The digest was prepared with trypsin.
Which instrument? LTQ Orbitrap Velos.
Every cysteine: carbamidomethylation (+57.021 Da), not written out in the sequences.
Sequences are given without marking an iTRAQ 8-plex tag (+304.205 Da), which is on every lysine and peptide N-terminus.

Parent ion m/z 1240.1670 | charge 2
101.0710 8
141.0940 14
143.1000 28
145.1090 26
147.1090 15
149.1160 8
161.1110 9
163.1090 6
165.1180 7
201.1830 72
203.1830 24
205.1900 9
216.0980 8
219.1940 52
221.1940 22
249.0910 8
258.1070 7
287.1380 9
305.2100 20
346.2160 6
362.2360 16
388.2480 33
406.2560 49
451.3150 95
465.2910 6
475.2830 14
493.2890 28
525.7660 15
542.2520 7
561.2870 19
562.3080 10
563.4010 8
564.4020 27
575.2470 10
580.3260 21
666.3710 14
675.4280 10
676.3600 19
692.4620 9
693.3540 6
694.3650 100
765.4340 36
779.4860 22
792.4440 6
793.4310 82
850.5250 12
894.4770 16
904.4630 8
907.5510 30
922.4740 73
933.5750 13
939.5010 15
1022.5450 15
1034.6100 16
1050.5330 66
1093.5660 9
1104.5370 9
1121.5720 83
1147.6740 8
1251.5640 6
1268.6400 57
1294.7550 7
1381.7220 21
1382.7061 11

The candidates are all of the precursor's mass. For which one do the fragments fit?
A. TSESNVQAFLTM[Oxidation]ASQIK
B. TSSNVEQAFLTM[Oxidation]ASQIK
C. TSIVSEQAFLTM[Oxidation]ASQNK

Which one? B, TSSNVEQAFLTM[Oxidation]ASQIK. b and y ions matched to peaks: 12 for A, 15 for B and 3 for C.

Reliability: 0.99
Explained peaks: 451.3150 y1; 564.4020 y2; 692.4620 y3; 779.4860 y4; 850.5250 y5; 406.2560 b1; 493.2890 b2; 580.3260 b3; 694.3650 b4; 793.4310 b5; 922.4740 b6; 1050.5330 b7; 1121.5720 b8; 1268.6400 b9; 1381.7220 b10; 675.4280 y3-NH3; 1034.6100 y7-CH4SO; 1294.7550 y9-CH4SO; 475.2830 b2-H2O; 562.3080 b3-H2O; 676.3600 b4-H2O; 904.4630 b6-H2O; 1104.5370 b8-NH3; 465.2910 a2; 666.3710 a4; 765.4340 a5; 894.4770 a6; 1022.5450 a7; 216.0980 SQ internal; 249.0910 TM[Oxidation] internal; 258.1070 EQ internal; 101.0710 imm(Q); 305.2100 whole tag